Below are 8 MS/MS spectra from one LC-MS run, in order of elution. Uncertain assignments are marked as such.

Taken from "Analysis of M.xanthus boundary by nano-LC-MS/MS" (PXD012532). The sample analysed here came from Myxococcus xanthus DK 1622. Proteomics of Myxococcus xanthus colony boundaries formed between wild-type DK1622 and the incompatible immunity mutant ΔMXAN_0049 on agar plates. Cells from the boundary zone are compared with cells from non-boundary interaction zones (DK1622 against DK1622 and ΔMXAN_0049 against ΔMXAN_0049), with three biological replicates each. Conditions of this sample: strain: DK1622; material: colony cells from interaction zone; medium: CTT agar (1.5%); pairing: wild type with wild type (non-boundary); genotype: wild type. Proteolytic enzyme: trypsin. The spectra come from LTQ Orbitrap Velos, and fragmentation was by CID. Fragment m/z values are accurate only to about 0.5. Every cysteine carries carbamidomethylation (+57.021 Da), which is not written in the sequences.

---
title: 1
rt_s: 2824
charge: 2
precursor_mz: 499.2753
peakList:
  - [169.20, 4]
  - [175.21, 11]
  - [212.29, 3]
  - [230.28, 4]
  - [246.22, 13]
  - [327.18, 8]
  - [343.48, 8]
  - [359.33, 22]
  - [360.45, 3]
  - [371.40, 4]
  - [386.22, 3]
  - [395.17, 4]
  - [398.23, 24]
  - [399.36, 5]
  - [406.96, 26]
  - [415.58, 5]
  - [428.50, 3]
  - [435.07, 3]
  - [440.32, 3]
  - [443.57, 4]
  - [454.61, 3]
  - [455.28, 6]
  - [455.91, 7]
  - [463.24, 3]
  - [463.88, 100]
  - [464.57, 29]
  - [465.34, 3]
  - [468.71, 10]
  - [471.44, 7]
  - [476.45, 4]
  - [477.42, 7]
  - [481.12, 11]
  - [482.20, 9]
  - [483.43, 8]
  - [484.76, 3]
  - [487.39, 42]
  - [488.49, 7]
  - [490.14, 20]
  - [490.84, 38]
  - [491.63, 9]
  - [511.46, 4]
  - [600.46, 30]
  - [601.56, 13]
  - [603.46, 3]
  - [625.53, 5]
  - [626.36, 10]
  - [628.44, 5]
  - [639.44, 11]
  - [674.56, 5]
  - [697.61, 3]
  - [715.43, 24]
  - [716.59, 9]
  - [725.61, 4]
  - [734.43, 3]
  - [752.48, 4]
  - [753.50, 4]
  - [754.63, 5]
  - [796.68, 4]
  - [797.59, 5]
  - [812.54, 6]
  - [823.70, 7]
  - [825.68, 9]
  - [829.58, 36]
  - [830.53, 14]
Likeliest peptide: APNDLQIAR
Match confidence: confident, 99%
Peak labels: 463.88 (y8++), 487.39 (y4), 829.58 (y7), 600.46 (y5), 715.43 (y6), 398.23 (b4), 359.33 (y3), 830.53 (y7 13C), 601.56 (y5 13C), 246.22 (y2), 175.21 (y1), 639.44 (b6), 716.59 (y6 13C), 488.49 (y4 13C), 812.54 (y7-NH3), 399.36 (b4 13C), 511.46 (b5), 169.20 (b2), 752.48 (b7), 734.43 (b7-H2O), 360.45 (y3 13C)

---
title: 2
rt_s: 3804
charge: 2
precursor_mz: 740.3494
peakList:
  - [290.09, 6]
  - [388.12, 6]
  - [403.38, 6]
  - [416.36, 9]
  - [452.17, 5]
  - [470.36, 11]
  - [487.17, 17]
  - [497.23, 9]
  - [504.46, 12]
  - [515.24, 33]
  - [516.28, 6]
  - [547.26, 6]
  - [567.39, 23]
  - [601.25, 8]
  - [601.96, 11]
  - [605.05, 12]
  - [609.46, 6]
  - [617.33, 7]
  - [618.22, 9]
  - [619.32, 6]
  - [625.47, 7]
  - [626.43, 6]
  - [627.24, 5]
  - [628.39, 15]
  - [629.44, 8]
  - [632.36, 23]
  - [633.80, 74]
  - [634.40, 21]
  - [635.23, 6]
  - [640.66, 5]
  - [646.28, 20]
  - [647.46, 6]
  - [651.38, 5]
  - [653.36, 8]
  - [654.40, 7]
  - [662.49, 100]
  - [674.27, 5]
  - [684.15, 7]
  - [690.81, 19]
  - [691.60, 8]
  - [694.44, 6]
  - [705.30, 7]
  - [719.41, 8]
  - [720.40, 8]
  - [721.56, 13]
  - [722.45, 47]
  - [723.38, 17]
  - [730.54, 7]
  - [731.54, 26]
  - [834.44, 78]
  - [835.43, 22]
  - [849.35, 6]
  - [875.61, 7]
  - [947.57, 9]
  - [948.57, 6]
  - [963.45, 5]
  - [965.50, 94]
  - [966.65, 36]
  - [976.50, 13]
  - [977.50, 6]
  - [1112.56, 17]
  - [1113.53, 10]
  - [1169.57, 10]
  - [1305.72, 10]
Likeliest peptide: VGGPGFMSDQTLDR
Match confidence: confident, 99%
Peak labels: 662.49 (y12++), 965.50 (y8), 834.44 (y7), 633.80 (y11++), 966.65 (y8 13C), 515.24 (b6), 731.54 (parent-H2O++), 632.36 (y5), 835.43 (y7 13C), 646.28 (b7), 690.81 (y13++), 1112.56 (y9), 628.39 (b7-H2O), 976.50 (b10), 504.46 (y4), 1305.72 (b13), 1169.57 (y10), 1113.53 (y9 13C), 947.57 (y8-H2O), 497.23 (b6-H2O), 653.36 (y12-H2O++), 629.44 (b7-H2O 13C), 705.30 (a8), 647.46 (b7 13C), 948.57 (y8-H2O 13C), 290.09 (y2), 403.38 (y3), 977.50 (b10 13C), 516.28 (b6 13C)

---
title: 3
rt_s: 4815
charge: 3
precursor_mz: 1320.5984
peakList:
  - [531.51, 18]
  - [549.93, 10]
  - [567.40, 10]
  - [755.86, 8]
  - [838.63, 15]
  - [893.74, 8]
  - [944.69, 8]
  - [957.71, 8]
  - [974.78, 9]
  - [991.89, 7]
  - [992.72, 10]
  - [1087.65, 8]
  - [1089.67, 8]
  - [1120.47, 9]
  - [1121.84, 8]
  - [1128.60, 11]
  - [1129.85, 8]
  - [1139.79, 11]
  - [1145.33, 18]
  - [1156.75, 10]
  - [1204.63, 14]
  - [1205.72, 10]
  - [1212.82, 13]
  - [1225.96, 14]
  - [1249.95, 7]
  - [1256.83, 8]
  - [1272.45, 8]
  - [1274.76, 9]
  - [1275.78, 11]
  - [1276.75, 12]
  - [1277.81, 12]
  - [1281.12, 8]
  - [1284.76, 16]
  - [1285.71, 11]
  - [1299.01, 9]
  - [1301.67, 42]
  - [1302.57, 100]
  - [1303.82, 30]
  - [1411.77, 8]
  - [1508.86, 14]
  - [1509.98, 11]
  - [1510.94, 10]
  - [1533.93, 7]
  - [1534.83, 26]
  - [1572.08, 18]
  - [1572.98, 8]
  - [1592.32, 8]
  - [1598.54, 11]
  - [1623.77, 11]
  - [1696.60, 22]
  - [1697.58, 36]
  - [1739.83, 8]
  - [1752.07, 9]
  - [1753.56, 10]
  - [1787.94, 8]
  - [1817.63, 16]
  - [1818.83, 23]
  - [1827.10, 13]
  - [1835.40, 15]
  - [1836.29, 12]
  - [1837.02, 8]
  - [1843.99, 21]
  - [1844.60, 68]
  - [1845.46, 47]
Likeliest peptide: NPLNQPIDVHGILCPHEN[Deamidated]ATNDTSTWCQTQEDPR picked at isotope +1
Match confidence: possible, 50%
Other contenders: NPLNQPIDVHGILCPHENATN[Deamidated]DTSTWCQTQEDPR picked at isotope +1 (unlikely, 35%)
Peak labels (first sequence): 1302.57 (y10-H2O), 1844.60 (b32++), 1696.60 (y29++), 1817.63 (y31++), 1835.40 (b32-H2O++), 1225.96 (b22++), 1508.86 (y12), 1276.75 (b23++), 1623.77 (y13), 1509.98 (y12 13C), 1128.60 (b10), 567.40 (b5), 1274.76 (y21++), 1787.94 (b16-H2O), 1411.77 (b13), 944.69 (y24+++), 1533.93 (y26++), 1249.95 (y32+++)

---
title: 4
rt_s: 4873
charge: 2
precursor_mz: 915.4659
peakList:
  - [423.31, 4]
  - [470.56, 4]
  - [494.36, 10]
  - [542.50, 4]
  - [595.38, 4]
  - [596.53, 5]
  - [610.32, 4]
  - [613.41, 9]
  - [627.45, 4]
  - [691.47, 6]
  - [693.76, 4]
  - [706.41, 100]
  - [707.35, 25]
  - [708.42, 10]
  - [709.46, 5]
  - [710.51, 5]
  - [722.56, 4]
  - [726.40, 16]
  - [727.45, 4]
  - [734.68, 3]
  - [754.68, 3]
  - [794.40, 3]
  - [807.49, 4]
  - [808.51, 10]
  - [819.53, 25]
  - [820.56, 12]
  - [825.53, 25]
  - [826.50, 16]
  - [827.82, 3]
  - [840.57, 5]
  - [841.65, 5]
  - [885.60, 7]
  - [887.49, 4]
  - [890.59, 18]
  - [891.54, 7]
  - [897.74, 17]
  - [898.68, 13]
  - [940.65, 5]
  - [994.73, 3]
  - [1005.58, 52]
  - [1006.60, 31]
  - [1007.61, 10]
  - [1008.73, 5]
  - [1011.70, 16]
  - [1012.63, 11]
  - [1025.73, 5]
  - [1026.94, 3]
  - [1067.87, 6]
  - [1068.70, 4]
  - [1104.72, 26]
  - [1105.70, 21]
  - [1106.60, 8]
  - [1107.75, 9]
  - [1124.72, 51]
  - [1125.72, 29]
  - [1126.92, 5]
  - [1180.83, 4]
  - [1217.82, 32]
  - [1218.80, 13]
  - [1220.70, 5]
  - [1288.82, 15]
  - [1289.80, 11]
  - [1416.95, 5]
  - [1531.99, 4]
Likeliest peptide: VADQQALVDALPDAEFK
Match confidence: confident, 99%
Peak labels: 706.41 (y6), 1005.58 (y9), 1124.72 (b11), 1217.82 (y11), 1006.60 (y9 13C), 1125.72 (b11 13C), 1104.72 (y10), 825.53 (b8), 707.35 (y6 13C), 819.53 (y7), 1105.70 (y10 13C), 890.59 (y8), 726.40 (b7), 1011.70 (b10), 826.50 (b8 13C), 1288.82 (y12), 1218.80 (y11 13C), 820.56 (y7 13C), 1012.63 (b10 13C), 1289.80 (y12 13C), 494.36 (y4), 808.51 (b8-NH3), 1107.75 (b11-NH3), 613.41 (b6), 891.54 (y8 13C), 940.65 (b9), 1416.95 (y13), 807.49 (b8-H2O), 727.45 (b7 13C), 595.38 (b6-H2O), 542.50 (b5), 423.31 (y3), 994.73 (b10-NH3)

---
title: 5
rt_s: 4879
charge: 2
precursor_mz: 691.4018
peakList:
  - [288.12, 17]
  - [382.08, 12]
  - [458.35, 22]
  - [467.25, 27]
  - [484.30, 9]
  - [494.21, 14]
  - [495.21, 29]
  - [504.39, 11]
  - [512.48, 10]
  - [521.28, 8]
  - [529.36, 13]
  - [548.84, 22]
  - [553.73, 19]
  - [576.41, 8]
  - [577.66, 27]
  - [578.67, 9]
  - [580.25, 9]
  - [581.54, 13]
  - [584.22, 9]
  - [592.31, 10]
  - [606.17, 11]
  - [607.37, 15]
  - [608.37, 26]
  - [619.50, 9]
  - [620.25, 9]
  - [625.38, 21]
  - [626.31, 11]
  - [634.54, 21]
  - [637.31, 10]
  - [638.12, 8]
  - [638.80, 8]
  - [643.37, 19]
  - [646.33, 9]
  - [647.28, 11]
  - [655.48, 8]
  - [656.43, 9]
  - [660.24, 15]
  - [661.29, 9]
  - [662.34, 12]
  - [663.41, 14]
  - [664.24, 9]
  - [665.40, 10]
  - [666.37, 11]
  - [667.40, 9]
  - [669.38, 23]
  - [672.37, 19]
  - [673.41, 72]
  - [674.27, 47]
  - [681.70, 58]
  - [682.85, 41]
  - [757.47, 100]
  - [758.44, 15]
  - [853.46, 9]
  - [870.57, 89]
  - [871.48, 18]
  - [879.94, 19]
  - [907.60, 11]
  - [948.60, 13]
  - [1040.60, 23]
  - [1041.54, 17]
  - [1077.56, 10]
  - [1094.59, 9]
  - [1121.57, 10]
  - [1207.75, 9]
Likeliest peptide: GGLNGLINNAGILR
Match confidence: confident, 99%
Peak labels: 757.47 (y7), 870.57 (y8), 495.21 (b6-NH3), 608.37 (b7-NH3), 1040.60 (y10), 458.35 (y4), 625.38 (b7 or y6-H2O), 634.54 (y12++), 643.37 (y6), 871.48 (y8 13C), 288.12 (y2), 1041.54 (y10 13C), 607.37 (b7-H2O), 758.44 (y7 13C), 494.21 (b6-H2O), 529.36 (y5), 1077.56 (b12-NH3), 1094.59 (b12), 853.46 (b9), 1207.75 (b13), 484.30 (a6)

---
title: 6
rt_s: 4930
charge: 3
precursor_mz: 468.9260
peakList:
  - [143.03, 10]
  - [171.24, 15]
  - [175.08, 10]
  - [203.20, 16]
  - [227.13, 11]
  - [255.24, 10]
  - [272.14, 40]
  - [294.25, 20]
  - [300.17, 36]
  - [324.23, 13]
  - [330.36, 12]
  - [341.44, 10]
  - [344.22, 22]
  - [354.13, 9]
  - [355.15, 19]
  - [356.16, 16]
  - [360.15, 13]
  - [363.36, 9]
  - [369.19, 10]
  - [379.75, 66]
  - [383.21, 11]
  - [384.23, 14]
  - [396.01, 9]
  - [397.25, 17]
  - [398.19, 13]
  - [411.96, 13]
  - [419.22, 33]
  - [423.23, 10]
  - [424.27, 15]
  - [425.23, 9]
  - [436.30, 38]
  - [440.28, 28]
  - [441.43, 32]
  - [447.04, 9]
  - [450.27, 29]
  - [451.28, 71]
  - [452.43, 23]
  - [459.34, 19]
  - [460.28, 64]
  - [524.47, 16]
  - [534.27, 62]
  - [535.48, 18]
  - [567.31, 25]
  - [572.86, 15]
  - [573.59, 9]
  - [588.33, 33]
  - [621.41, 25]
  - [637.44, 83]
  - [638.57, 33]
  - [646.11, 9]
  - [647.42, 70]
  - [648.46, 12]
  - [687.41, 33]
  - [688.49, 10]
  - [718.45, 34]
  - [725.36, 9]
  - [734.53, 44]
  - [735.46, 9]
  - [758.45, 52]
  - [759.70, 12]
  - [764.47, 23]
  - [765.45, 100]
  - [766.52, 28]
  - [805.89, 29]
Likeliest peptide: FIAQQVALDFPR
Match confidence: confident, 99%
Peak labels: 647.42 (y5), 379.75 (b7++), 460.28 (b4), 534.27 (y4), 758.45 (b7), 272.14 (y2), 436.30 (b8++), 718.45 (y6), 419.22 (y3), 687.41 (b6), 588.33 (b5), 567.31 (b10++), 344.22 (b6++), 572.86 (y10++), 324.23 (y5++), 648.46 (y5 13C), 688.49 (b6 13C), 175.08 (y1)

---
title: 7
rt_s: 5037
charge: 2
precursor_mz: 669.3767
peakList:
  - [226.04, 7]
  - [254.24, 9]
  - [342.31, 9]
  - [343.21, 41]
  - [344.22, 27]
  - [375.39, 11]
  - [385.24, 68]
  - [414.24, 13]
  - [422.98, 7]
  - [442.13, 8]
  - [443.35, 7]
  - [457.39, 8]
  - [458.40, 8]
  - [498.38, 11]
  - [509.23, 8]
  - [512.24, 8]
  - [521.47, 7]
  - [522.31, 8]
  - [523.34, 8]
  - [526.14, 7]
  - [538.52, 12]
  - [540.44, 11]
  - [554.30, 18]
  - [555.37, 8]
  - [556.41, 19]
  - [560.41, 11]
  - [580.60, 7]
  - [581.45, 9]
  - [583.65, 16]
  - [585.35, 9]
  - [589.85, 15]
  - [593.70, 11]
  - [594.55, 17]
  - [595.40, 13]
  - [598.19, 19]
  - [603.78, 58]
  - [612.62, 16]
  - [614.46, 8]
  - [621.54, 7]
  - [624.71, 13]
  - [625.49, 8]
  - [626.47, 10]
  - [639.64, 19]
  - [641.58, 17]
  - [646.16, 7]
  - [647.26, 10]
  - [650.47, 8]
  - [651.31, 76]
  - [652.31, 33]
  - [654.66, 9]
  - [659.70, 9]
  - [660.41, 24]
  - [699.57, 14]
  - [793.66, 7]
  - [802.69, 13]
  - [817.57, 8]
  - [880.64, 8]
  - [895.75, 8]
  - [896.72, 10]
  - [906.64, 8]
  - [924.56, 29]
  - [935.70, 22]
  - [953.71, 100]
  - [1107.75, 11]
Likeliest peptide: LSVNPQSGGLPGVL
Match confidence: confident, 99%
Peak labels: 953.71 (b10), 385.24 (y4), 924.56 (y10), 660.41 (parent-H2O++), 935.70 (b10-H2O), 639.64 (b6), 612.62 (y7), 699.57 (y8), 414.24 (b4), 1107.75 (b12), 498.38 (y5), 906.64 (y10-H2O), 621.54 (b6-H2O)

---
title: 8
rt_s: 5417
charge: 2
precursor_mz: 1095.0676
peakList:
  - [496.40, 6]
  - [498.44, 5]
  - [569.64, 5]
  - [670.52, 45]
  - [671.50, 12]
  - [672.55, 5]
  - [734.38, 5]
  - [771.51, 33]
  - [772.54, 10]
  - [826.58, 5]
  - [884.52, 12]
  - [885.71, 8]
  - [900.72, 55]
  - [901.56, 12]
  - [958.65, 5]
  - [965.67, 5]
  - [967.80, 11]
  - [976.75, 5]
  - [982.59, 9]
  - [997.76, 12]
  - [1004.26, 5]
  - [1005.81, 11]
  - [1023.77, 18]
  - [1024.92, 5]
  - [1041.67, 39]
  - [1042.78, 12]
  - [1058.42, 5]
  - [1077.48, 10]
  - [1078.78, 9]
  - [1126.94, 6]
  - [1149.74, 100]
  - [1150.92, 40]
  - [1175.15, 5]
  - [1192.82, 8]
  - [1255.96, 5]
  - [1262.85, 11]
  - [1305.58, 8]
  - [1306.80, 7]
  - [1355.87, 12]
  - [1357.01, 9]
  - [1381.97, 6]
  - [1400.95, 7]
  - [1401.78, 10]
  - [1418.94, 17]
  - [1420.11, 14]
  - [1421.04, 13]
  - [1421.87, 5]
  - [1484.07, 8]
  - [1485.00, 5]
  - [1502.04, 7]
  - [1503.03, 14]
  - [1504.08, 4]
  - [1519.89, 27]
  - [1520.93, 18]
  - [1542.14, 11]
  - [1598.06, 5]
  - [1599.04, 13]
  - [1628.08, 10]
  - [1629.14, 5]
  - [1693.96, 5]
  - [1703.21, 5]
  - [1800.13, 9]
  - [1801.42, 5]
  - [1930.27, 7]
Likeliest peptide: AFDVESGQTQELLTPEAILK
Match confidence: probable, 90%
Peak labels: 670.52 (y6), 771.51 (y7), 1519.89 (b14), 1520.93 (b14 13C), 1418.94 (b13), 1420.11 (b13 13C), 884.52 (y8), 671.50 (y6 13C), 997.76 (y9), 1355.87 (y12), 1401.78 (b13-NH3), 772.54 (y7 13C), 1628.08 (y15), 1357.01 (y12 13C), 1305.58 (b12), 885.71 (y8 13C), 1484.07 (y13), 1629.14 (y15 13C), 1485.00 (y13 13C)